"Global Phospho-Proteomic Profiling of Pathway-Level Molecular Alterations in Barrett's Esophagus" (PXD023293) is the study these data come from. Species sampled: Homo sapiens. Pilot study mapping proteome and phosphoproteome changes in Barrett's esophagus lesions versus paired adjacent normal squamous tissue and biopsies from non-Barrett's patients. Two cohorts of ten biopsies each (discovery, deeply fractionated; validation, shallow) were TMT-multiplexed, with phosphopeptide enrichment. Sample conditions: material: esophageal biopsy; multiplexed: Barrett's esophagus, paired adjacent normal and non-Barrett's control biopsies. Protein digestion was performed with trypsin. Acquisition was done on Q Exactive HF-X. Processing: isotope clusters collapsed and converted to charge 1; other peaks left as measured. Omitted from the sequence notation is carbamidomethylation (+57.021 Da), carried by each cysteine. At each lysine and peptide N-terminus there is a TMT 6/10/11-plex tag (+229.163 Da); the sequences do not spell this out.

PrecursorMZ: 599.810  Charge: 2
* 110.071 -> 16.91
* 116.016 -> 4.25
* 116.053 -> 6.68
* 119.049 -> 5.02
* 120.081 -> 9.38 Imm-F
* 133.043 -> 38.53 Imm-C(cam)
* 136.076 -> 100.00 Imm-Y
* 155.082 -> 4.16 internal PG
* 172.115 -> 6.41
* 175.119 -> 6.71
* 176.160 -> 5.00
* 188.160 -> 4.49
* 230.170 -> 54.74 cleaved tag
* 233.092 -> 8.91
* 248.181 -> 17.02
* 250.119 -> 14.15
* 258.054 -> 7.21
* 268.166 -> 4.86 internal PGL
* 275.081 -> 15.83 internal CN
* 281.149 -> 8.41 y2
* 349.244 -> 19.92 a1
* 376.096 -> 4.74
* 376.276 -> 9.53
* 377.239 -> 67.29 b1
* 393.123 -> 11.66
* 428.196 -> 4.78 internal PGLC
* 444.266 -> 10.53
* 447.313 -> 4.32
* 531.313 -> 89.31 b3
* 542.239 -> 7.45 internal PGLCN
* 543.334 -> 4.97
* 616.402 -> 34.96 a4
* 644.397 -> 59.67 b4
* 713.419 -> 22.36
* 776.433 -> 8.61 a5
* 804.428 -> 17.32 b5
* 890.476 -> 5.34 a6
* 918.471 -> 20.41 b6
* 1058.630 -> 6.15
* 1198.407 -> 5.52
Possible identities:
* FPGLCNYV, probability 0.95
PTMs: only the fixed ones
Formula: C53[13C]4H84N11[15N]O14S
Theoretical neutral mass: 1197.6055 Da
Cleavages seen: 5 of 7
Specificity: one end was not made by the enzyme